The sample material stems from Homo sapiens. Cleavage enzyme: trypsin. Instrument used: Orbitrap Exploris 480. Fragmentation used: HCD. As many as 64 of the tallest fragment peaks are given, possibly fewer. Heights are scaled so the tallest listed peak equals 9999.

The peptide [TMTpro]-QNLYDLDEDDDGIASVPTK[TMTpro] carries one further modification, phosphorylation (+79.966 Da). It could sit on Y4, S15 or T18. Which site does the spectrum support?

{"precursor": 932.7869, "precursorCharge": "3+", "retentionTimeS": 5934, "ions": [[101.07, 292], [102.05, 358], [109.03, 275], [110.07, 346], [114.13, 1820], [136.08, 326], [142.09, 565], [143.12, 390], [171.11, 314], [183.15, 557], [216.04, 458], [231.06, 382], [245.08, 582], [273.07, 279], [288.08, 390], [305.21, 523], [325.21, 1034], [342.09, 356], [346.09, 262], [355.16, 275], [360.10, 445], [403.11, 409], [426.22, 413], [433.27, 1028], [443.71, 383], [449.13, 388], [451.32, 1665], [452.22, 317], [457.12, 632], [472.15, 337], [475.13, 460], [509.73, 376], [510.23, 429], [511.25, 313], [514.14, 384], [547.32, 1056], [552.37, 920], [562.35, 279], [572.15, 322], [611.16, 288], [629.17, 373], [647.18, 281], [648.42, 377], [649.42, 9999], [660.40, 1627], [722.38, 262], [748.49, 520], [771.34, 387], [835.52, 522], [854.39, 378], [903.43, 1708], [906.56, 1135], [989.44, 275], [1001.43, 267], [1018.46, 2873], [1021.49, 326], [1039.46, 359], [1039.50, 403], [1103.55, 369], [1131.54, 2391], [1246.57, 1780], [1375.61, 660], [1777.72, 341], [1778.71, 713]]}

Position of the modification: Y4. Written out: [TMTpro]-QNLY[Phospho]DLDEDDDGIASVPTK[TMTpro]. A modification at Y4 accounts for b5 at 1018.46, b6 at 1131.54 and b7 at 1246.57, whereas one at S15 does not. Placement on Y4 fits y3 at 649.42, b5 at 1018.46 and b6 at 1131.54; placement on T18 does not.

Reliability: 99%
Matched peaks: 101.07: imm. Q, 102.05: imm. E, 136.08: imm. Y, 143.12: int GI-28, 171.11: int GI, 216.04: imm. Y(ph), 231.06: int DD, 245.08: int DE, 288.08: int DDG, 305.21: cleaved tag, 325.21: y3^2, 342.09: int DED-18, 346.09: int DDD, 360.10: int DED, 403.11: int DDDG, 433.27: b1, 451.32: y1, 472.15: int LY[Phospho]D, 475.13: int DEDD, 547.32: b2, 552.37: y2, 649.42: y3, 660.40: b3, 748.49: y4, 835.52: y5, 903.43: b4, 906.56: y6, 1001.43: b5-17, 1018.46: b5, 1103.55: a6, 1131.54: b6, 1246.57: b7, 1375.61: b8, 1777.72: b12, 1778.71: b12 isotope